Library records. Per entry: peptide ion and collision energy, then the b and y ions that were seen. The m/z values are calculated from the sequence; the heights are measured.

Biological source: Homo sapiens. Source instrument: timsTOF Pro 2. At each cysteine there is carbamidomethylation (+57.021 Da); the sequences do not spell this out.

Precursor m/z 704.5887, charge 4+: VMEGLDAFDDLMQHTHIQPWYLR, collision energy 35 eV
mz:288.203 rel_int:45 ann:y2, mz:417.180 rel_int:23 ann:b4, mz:451.266 rel_int:39 ann:y3, mz:607.327 rel_int:22 ann:y9++, mz:637.346 rel_int:24 ann:y4, mz:675.857 rel_int:41 ann:y10++, mz:734.398 rel_int:23 ann:y5, mz:739.886 rel_int:67 ann:y11++
mz:862.457 rel_int:14 ann:y6, mz:919.462 rel_int:32 ann:y14++, mz:975.541 rel_int:6 ann:y7, mz:976.975 rel_int:5 ann:y15++, mz:1041.475 rel_int:39 ann:b18++, mz:1050.510 rel_int:42 ann:y16++, mz:1093.451 rel_int:26 ann:b10, mz:1112.600 rel_int:24 ann:y8
mz:1143.542 rel_int:100 ann:y18++, mz:1213.648 rel_int:12 ann:y9, mz:1228.594 rel_int:25 ann:y20++, mz:1609.806 rel_int:11 ann:y12

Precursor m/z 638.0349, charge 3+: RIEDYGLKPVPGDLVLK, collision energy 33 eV
mz:359.265 rel_int:40 ann:y3, mz:399.235 rel_int:53 ann:b3, mz:469.289 rel_int:50 ann:y9++, mz:472.349 rel_int:70 ann:y4, mz:514.262 rel_int:46 ann:b4, mz:533.337 rel_int:49 ann:y10++, mz:586.327 rel_int:50 ann:b10++, mz:699.921 rel_int:63 ann:y13++
mz:720.878 rel_int:53 ann:b13++, mz:734.347 rel_int:30 ann:b6, mz:741.451 rel_int:100 ann:y7, mz:777.420 rel_int:51 ann:b14++, mz:826.954 rel_int:46 ann:b15++, mz:840.519 rel_int:32 ann:y8, mz:847.431 rel_int:79 ann:b7, mz:937.572 rel_int:62 ann:y9
mz:975.526 rel_int:34 ann:b8, mz:1065.667 rel_int:16 ann:y10

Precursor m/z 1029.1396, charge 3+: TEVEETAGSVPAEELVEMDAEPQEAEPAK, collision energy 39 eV
mz:315.203 rel_int:32 ann:y3, mz:330.166 rel_int:51 ann:b3, mz:435.222 rel_int:82 ann:y8++, mz:459.209 rel_int:37 ann:b4, mz:515.282 rel_int:46 ann:y5, mz:588.251 rel_int:29 ann:b5, mz:592.775 rel_int:47 ann:y11++, mz:658.295 rel_int:48 ann:y12++
mz:689.299 rel_int:52 ann:b6, mz:722.817 rel_int:60 ann:y13++, mz:760.336 rel_int:43 ann:b7, mz:772.351 rel_int:73 ann:y14++, mz:817.357 rel_int:33 ann:b8, mz:869.436 rel_int:100 ann:y8, mz:904.389 rel_int:33 ann:b9, mz:998.479 rel_int:37 ann:y9
mz:1003.458 rel_int:46 ann:b10, mz:1041.980 rel_int:37 ann:y19++, mz:1069.516 rel_int:26 ann:y10, mz:1171.548 rel_int:36 ann:b12, mz:1184.543 rel_int:32 ann:y11, mz:1199.060 rel_int:53 ann:y23++, mz:1249.584 rel_int:49 ann:y24++, mz:1300.590 rel_int:50 ann:b13
mz:1315.583 rel_int:46 ann:y12, mz:1429.633 rel_int:17 ann:b14, mz:1444.626 rel_int:21 ann:y13, mz:1542.717 rel_int:17 ann:b15

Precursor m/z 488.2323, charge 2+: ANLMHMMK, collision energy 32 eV
mz:278.153 rel_int:86 ann:y2, mz:409.194 rel_int:48 ann:y3, mz:546.253 rel_int:64 ann:y4, mz:567.271 rel_int:58 ann:b5, mz:677.293 rel_int:100 ann:y5, mz:698.311 rel_int:47 ann:b6, mz:904.420 rel_int:38 ann:y7

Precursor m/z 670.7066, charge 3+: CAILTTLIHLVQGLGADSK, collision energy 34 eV
mz:234.145 rel_int:59 ann:y2, mz:345.159 rel_int:74 ann:b3, mz:349.172 rel_int:59 ann:y3, mz:458.243 rel_int:75 ann:b4, mz:477.230 rel_int:61 ann:y5, mz:562.807 rel_int:46 ann:y11++, mz:590.314 rel_int:60 ann:y6, mz:647.336 rel_int:80 ann:y7
mz:726.414 rel_int:66 ann:y14++, mz:775.394 rel_int:25 ann:y8, mz:776.938 rel_int:74 ann:y15++, mz:833.480 rel_int:100 ann:y16++, mz:874.463 rel_int:9 ann:y9, mz:890.022 rel_int:89 ann:y17++, mz:987.547 rel_int:80 ann:y10, mz:1124.606 rel_int:25 ann:y11